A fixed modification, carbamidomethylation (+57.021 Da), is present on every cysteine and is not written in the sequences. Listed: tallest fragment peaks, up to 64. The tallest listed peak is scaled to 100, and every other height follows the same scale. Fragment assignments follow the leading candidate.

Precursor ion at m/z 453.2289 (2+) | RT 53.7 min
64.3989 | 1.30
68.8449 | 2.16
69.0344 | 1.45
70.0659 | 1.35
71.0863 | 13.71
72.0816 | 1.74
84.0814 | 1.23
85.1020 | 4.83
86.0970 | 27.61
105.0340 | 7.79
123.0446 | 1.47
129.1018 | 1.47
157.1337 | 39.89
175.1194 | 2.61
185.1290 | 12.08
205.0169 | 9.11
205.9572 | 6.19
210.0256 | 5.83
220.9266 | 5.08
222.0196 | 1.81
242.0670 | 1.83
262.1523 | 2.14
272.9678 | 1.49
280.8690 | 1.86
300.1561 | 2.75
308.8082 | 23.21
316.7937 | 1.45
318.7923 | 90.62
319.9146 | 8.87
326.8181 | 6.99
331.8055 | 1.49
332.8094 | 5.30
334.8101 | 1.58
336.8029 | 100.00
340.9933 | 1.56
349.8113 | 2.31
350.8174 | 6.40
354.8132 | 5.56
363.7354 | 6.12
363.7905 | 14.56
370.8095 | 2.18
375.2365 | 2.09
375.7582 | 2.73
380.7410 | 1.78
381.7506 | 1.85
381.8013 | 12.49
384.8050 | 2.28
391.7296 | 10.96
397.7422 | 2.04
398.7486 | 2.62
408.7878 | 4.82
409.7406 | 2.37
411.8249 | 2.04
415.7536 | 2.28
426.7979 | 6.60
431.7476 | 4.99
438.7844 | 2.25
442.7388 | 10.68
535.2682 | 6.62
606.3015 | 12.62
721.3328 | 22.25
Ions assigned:
175.12 y(1)
262.15 y(2)
375.24 y(3)
535.27 y(4)
606.30 y(5)
721.33 y(6)
185.13 b(2)
300.16 b(3)
157.13 a(2)
86.10 L/I immonium
First choice: ALDACLSR
Probability correct: 99%
Modifications: only the fixed ones | Elemental formula: C36H64N12O13S | Precursor error: -0.4 ppm | Intensity explained: 24% | Cleavages seen: 6 of 7 | Neutral mass: 904.443 Da

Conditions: Organisms in this study: Leishmania tarentolae and Trypanosoma cruzi strain CL Brener. The protease used was trypsin. MS instrument: Q Exactive.